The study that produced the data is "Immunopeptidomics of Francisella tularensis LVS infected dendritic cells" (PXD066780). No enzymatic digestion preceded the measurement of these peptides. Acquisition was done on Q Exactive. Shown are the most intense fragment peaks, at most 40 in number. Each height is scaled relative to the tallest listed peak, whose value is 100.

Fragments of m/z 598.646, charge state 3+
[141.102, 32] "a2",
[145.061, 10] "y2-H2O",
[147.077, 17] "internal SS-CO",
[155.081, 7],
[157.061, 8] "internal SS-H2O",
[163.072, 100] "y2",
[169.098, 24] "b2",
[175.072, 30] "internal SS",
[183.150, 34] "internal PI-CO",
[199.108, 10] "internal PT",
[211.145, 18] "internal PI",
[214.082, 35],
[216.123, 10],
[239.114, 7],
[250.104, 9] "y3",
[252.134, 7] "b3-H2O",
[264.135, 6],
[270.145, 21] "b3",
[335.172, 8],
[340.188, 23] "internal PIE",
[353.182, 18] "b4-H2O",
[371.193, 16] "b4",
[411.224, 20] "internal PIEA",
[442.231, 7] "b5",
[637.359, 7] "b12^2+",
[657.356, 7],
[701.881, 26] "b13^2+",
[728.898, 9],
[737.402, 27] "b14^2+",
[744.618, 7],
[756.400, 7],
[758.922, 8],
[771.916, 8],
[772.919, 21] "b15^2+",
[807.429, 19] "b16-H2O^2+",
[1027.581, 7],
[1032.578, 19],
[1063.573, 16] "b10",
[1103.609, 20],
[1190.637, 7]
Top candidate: APTTAYKKTTPIEAASSG (very high)
Mods: none; Intensity explained: 75%; Backbone bonds with an ion: 10 of 17; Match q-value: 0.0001; Protein match: Hematopoietic lineage cell-specific protein (Hcls1, P49710); Residues: 217-234; Order not shown by the fragments: A1-P2, Y6-T10, P11-I12, S17-G18